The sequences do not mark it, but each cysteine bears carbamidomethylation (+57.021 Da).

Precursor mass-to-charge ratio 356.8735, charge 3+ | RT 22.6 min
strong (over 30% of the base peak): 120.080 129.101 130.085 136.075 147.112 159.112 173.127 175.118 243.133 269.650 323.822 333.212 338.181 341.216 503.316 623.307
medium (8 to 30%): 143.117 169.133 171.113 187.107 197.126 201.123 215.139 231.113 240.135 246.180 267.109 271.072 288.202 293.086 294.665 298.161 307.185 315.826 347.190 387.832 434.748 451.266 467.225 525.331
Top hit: SIHEVGLSVK
P(correct): 99%
Modified residues: none; Mass error: +1.1 ppm; Bond coverage: 8 of 9; Source protein: Peptidase S1 domain-containing protein (C50D2.1, O44799); Observed mass: 1067.599 Da; Order taken from the database: S1-I2
Ions assigned: [(129.10, "y1-H2O"), (130.09, "y1-NH3"), (147.11, "y1"), (173.13, "a2"), (201.12, "b2"), (215.14, "y4-NH3²⁺"), (246.18, "y2"), (333.21, "y3"), (338.18, "b3"), (434.75, "y8²⁺"), (467.23, "b4"), (503.32, "y5"), (623.31, "b6")]

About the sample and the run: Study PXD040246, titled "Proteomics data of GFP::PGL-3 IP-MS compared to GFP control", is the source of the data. In terms of species, the sample is from Caenorhabditis elegans. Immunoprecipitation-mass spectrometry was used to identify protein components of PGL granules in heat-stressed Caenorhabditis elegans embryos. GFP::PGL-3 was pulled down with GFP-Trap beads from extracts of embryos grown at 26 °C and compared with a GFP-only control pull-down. Sample conditions: material: embryos; treatment: heat stress (26 °C); extract: GFP-Trap immunoprecipitation. Proteins were digested with trypsin. Fragmentation: HCD; instrument: Orbitrap Exploris 480.